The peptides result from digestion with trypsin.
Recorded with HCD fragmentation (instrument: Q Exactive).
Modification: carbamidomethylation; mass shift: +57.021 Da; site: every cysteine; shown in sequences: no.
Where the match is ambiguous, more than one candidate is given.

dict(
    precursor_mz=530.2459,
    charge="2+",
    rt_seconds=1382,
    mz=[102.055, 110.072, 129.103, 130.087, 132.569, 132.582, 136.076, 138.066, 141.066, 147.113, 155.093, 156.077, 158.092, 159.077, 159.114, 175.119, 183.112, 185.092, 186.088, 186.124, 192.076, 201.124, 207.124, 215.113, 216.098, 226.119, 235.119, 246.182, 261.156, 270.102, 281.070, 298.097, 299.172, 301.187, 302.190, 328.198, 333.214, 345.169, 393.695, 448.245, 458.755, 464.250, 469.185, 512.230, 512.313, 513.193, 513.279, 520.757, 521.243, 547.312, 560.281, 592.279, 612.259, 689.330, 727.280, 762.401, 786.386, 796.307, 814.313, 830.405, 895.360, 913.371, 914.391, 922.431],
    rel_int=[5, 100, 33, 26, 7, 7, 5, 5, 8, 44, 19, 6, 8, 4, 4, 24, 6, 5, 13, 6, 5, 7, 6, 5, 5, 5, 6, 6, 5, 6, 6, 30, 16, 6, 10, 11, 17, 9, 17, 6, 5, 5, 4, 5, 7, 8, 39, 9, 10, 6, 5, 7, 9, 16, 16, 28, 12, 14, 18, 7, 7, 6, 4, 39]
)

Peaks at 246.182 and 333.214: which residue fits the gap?
Delta = 87.032; match: serine (S) (residue mass 87.032).

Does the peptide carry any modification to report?
No.

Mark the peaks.
Imm-H (110.072), y1 (147.113), y8 (922.431), y1-H2O (129.103), b2 (298.097), y7 (762.401), y1-NH3 (130.087), b7 (814.313), y3 (333.214), b6 (727.280), b7-H2O (796.307), prec-H2O++ (521.243), b5 (612.259), b4 (513.193), b8-H2O (895.360), y4 (448.245), y2 (246.182), b8 (913.371), y5 (547.312), a2 (270.102), internal SQ (216.098)

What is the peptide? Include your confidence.
HCSQVDSVK
Certainty: 99%

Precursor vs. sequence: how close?
From the calculated m/z, 530.2480, an error of -4.0 ppm follows.